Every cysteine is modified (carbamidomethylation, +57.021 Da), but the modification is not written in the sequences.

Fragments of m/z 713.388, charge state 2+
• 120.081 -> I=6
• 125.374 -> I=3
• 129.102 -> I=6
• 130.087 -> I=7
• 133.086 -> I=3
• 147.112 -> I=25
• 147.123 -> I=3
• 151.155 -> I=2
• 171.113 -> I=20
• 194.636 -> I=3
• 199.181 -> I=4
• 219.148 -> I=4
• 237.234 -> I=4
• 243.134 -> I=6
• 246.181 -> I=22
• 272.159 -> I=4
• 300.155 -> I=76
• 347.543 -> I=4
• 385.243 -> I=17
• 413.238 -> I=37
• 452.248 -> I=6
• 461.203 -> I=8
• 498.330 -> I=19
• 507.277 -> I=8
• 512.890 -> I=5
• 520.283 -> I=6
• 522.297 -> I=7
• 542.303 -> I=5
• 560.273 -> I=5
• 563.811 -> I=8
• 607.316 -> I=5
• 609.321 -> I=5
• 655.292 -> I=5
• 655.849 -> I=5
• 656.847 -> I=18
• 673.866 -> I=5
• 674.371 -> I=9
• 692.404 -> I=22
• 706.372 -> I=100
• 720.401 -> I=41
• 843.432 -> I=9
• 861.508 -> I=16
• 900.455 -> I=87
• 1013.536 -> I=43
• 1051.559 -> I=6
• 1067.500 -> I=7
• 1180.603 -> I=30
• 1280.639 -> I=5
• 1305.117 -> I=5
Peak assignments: 147.112 (y1 +K), 246.181 (y2 +V), 522.297 (y4 +FQ(deam)), 609.321 (y5 +S), 706.372 (y6 +P), 843.432 (y7 +H), 900.455 (y8 +G), 1013.536 (y9 +L), 507.277 (y9^2+), 563.811 (y10^2+ +L), 656.847 (y12^2+ +GE), 171.113 (b2 +LG), 300.155 (b3 +E), 413.238 (b4 +L), 720.401 (b7 +LGH), 1051.559 (b10 +PSF), 1180.603 (b11 +Q(deam)), 129.102 (y1-H2O), 130.087 (y1-NH3), 272.159 (a3), 385.243 (a4), 692.404 (a7), 243.134 (int. EL), 461.203 (int. PSFQ(deam)), 560.273 (int. PSFQ(deam)V), 120.081 (immonium F)
Potential peptides:
1. LGELLGHPSFQ(deam)VK - 99%
Chemical formula: C66H104N16O19; Intensity explained: 82%; Bond coverage: 12 of 12; Protein: Nucleolar complex protein 4 homolog (NOC4L, Q9BVI4); Taxon: Homo sapiens; Order taken from the database: none

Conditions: The sample under study is from Homo sapiens. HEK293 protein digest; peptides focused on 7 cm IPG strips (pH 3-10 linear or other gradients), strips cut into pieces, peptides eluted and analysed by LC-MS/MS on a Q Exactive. Experimental condition: run type: fraction series; strain: HEK293; material: cells; fraction: 20. Protease: trypsin. MS2 fragmentation method: HCD.